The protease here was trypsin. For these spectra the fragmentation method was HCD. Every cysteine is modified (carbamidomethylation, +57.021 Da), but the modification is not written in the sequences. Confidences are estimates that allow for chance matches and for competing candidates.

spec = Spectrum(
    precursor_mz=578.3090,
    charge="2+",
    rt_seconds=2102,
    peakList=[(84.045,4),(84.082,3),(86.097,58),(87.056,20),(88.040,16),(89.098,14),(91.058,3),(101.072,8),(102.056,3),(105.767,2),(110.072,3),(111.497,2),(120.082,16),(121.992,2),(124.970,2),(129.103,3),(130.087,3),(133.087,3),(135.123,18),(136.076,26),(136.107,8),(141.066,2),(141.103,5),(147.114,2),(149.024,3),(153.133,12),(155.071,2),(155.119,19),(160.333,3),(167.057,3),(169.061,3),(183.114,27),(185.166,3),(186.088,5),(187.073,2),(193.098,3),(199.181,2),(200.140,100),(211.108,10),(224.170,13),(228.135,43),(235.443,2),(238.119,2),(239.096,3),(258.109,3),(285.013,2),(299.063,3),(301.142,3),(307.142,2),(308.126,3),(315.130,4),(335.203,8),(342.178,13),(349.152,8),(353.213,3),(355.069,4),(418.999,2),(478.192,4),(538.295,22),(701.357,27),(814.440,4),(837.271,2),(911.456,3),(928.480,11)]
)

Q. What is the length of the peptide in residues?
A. Peptide length = 10 residues.

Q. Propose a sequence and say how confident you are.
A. NLNIYGQEAK[+6.0201] (prob. 0.99)

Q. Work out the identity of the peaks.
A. 153.133 -> y1, 224.170 -> y2, 353.213 -> y3, 538.295 -> y5, 701.357 -> y6, 814.440 -> y7, 928.480 -> y8, 228.135 -> b2, 342.178 -> b3, 135.123 -> y1-H2O, 136.107 -> y1-NH3, 335.203 -> y3-H2O, 911.456 -> y8-NH3, 211.108 -> b2-NH3, 87.056 -> a1, 200.140 -> a2, 186.088 -> int GQ, 258.109 -> int QE, 315.130 -> int GQE, 349.152 -> int YGQ, 478.192 -> int YGQE, 84.045 -> Imm-E-H2O, 86.097 -> Imm-L/I, 101.072 -> Imm-Q, 102.056 -> Imm-E, 136.076 -> Imm-Y